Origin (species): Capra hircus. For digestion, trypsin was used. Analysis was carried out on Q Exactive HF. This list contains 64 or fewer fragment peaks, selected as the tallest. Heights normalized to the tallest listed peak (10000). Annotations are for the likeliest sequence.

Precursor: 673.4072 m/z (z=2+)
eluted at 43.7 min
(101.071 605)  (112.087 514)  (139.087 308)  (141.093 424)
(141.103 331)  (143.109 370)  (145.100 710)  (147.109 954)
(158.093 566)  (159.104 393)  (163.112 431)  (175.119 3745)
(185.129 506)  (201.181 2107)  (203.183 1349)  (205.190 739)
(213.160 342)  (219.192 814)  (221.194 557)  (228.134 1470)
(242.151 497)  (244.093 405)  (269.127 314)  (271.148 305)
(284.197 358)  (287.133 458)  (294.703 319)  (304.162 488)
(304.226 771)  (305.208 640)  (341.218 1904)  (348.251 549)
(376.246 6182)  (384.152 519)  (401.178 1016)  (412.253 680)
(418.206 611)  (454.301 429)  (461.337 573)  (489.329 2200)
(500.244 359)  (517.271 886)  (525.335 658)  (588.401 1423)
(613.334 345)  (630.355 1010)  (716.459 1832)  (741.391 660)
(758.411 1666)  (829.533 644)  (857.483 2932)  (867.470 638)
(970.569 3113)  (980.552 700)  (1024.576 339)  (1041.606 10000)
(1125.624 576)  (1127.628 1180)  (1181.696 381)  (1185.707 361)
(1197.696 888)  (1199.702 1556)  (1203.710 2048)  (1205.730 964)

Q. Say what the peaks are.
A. y1 = 175.119; y2 = 304.162; y3 = 418.206; y4 = 517.271; y5 = 630.355; y6 = 758.411; y7 = 857.483; y8 = 970.569; b1 = 376.246; b2 = 489.329; b3 = 588.401; b4 = 716.459; b5 = 829.533; y1-NH3 = 158.093; y2-NH3 = 287.133; y3-NH3 = 401.178; y4-NH3 = 500.244; y5-NH3 = 613.334; y6-NH3 = 741.391; a1 = 348.251; a2 = 461.337; internal-IV = 213.160; internal-VQ = 228.134; internal-QL = 242.151; internal-NE = 244.093; internal-IVQ = 341.218; internal-IVQL = 454.301; immonium Q = 101.071; immonium R-NH3 = 112.087

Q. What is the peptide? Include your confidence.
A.
* [iTRAQ8plex]-AIVQLVNER: 99%

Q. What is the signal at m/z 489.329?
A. Ion b2 is the peak at m/z 489.329: the first 2 residues (AI), charge 1+.

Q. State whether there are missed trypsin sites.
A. No missed sites.

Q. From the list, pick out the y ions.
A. y1, y2, y3, y4, y5, y6, y7 and y8.

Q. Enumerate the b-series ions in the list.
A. b1, b2, b3, b4 and b5.